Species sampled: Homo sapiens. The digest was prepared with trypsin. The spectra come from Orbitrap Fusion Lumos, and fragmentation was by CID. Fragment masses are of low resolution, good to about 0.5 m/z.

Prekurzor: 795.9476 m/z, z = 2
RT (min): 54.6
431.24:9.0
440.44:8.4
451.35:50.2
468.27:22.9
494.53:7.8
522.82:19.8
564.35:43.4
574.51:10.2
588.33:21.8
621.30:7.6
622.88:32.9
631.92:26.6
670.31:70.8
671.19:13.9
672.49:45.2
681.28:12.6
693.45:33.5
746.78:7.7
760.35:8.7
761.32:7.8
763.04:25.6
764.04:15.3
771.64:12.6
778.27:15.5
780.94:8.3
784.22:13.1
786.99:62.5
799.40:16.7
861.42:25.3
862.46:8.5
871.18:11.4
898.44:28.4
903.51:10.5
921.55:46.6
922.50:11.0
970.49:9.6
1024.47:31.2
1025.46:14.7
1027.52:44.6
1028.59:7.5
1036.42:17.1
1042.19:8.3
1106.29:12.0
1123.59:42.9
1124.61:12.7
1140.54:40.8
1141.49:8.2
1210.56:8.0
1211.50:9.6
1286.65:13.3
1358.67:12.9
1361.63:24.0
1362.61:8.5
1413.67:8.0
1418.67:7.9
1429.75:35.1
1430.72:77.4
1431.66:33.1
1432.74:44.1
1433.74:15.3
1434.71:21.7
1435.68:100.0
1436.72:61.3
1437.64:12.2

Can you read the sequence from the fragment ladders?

Precursor at m/z 795.9476 and 2+, hence neutral mass 1589.881 Da.

From a start of water plus a proton (19.018), the y ions read from the C-terminal end:
y1 451.35: +432.33 = K(+304.21)
y2 564.35: +113.00 = L/I
y3 693.45: +129.10 = E
y5 921.55: +228.10 = a gap that could be D + L/I, or E + V, or M + P, or N + N
y7 1123.59: +202.04 = a gap that could be A + M, or D + S, or T + T
Last y ion to whole peptide (MH+): 467.30 = Y with the terminal +304.21

The b ions, taken from the N-terminus, build up from a proton (1.007):
b1 468.27: +467.26 = Y with the terminal +304.21
b3 670.31: +202.04 = a gap that could be A + M, or D + S, or T + T
b4 799.40: +129.09 = E
b5 898.44: +99.04 = V
b6 1027.52: +129.08 = E
b7 1140.54: +113.02 = L/I
Taking water and the last b ion from MH+ leaves 432.34 = K(+304.21)

From these steps alone: [+304.2071]-Y(202.04 Da)EVELK[+304.2071]. I and L are not distinguished.

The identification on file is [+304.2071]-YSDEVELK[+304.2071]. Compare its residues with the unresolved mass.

Gap 202.04 -> SD (202.059)
Whole peptide: calculated 1589.880 Da, measured 1589.881.

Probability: 99%
Peak labels:
- 670.31: b(3)
- 786.99: prec-18^2
- 451.35: y(1)
- 921.55: y(5)
- 1027.52: b(6)
- 564.35: y(2)
- 1123.59: y(7)
- 1140.54: b(7)
- 693.45: y(3)
- 898.44: b(5)
- 468.27: b(1)
- 799.40: b(4)
- 671.19: b(3) isotope
- 1124.61: y(7) isotope
- 922.50: y(5) isotope
- 903.51: y(5)-18
- 1141.49: b(7) isotope
- 1028.59: b(6) isotope